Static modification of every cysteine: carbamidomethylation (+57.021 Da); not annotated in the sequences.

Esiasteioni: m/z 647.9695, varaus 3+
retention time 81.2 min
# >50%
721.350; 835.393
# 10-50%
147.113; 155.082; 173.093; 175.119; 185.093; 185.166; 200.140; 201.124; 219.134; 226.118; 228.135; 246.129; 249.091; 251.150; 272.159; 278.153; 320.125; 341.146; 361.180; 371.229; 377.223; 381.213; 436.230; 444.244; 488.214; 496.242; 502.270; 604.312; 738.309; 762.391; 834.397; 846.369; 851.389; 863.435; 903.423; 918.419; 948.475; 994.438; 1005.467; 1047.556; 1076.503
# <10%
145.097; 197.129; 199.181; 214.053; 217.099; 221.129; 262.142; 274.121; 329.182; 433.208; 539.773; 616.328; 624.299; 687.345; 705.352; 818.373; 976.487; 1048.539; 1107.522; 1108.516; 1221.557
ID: AKEFGATECINPQDFSK
Estimated probability: 99%
Mods: only the fixed ones; Intensity explained: 38%; Backbone bonds with an ion: 12 of 16; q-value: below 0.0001; Observed mass: 1940.887 Da; Stretches of unproven order: A1-K2, F4-A6, F15-S16
Fragment assignments: 147.11 y1; 200.14 b2; 329.18 b3; 341.15 int. PQD; 361.18 y6++; 381.21 y3; 488.21 int. PQDF; 496.24 y4; 604.31 b6; 624.30 y5; 687.35 b7-H2O; 705.35 b7; 721.35 y6; 818.37 y7-NH3; 834.40 b8; 835.39 y7; 846.37 b15-NH3++; 948.48 y8; 994.44 b9; 1107.52 b10; 1108.52 y9; 1221.56 b11

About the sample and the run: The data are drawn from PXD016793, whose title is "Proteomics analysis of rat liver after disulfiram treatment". The sample was taken from Rattus norvegicus. Sample conditions: strain: Sprague-Dawley; material: liver; treatment: none (standard diet alone); dose: 0 mg/kg body weight; medium: standard diet; time: 12 weeks. enzyme=trypsin. Spectra were acquired by HCD fragmentation; the instrument was Q Exactive.